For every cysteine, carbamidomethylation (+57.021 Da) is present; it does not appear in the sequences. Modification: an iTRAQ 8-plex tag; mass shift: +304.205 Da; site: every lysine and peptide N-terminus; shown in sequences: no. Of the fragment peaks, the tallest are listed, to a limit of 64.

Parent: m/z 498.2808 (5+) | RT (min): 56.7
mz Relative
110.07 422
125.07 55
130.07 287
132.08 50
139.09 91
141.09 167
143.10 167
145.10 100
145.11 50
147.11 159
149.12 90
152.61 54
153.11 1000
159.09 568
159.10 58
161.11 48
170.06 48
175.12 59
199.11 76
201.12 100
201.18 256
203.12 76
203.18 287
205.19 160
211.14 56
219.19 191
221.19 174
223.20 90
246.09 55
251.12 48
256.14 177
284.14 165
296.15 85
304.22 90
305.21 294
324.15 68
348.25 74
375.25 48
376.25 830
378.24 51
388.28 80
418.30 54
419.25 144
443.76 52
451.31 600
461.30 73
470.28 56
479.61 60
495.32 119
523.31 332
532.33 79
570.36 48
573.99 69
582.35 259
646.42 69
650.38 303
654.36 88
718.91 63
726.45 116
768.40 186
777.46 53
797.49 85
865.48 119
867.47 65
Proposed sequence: AFMNVKHWPWMK
Probability: 0.99
PTMs: only the fixed ones; Monoisotopic mass: 2486.3847 Da; Error: -6.9 ppm; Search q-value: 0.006; Measured neutral mass: 2486.368 Da
Annotated peaks:
451.31 → y(1)
582.35 → y(2)
865.48 → y(4)
376.25 → b(1)
523.31 → b(2)
654.36 → b(3)
768.40 → b(4)
650.38 → b(6) 2+
718.91 → b(7) 2+
479.61 → b(7) 3+
573.99 → b(9) 3+
348.25 → a(1)
495.32 → a(2)
246.09 → internal-MN
256.14 → internal-WP-CO
284.14 → internal-WP
296.15 → internal-HW-CO
324.15 → internal-HW
570.36 → internal-KH
646.42 → internal-NVK
777.46 → internal-MNVK
110.07 → H immonium
159.09 → W immonium

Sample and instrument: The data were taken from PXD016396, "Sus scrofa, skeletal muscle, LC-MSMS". Species sampled: Sus scrofa domesticus. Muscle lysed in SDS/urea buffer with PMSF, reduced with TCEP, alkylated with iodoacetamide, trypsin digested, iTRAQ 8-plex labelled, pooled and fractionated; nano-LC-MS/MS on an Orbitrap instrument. Digestion enzyme: trypsin. Which instrument and fragmentation? Orbitrap Fusion and HCD.